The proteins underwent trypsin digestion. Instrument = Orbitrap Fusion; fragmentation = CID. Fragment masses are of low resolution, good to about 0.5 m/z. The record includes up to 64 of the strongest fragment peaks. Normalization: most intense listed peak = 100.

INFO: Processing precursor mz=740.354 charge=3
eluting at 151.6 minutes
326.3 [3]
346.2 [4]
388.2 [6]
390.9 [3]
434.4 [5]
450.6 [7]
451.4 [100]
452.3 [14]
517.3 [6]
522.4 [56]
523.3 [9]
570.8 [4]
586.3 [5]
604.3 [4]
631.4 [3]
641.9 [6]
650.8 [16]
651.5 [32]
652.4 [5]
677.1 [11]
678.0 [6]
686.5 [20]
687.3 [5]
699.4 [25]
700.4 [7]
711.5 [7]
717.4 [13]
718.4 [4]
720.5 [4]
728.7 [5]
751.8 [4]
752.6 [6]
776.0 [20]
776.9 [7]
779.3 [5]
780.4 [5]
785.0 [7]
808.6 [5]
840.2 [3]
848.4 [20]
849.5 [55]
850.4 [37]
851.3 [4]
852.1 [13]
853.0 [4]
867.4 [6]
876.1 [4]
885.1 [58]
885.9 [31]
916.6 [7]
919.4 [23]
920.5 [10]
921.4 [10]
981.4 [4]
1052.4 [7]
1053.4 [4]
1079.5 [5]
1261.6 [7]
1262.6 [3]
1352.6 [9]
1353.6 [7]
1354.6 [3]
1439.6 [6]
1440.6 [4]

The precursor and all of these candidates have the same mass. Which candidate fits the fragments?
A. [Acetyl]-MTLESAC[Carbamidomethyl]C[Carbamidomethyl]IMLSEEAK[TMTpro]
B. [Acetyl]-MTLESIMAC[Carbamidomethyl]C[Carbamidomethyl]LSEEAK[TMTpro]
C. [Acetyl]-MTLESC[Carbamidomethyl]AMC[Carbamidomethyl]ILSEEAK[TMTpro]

B; [Acetyl]-MTLESIMAC[Carbamidomethyl]C[Carbamidomethyl]LSEEAK[TMTpro]. Matched fragment ions of the b and y series: 16 for A, 24 for B and 17 for C.

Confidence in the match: near certain
Ions assigned: y1 at 451.4 | y2 at 522.4 | y3 at 651.5 | y3^2 at 326.3 | y4^2 at 390.9 | y5 at 867.4 | y7^2 at 570.8 | y8^2 at 650.8 | y9^2 at 686.5 | y10^2 at 751.8 | y11^2 at 808.6 | y12^2 at 852.1 | y13^2 at 916.6 | b3 at 388.2 | b4 at 517.3 | b5 at 604.3 | b6 at 717.4 | b7 at 848.4 | b8 at 919.4 | b9 at 1079.5 | b11 at 1352.6 | b11^2 at 677.1 | b12 at 1439.6 | b12^2 at 720.5 | b13^2 at 785.0 | b14^2 at 849.5 | b15^2 at 885.1 | b5-H2O at 586.3 | b6-H2O at 699.4 | b12-H2O^2 at 711.5 | b13-H2O^2 at 776.0 | y1 M+1 at 452.3 | y2 M+1 at 523.3 | y3 M+1 at 652.4 | b6-H2O M+1 at 700.4 | b6 M+1 at 718.4 | b8 M+1 at 920.5 | b11 M+1 at 1353.6 | b12 M+1 at 1440.6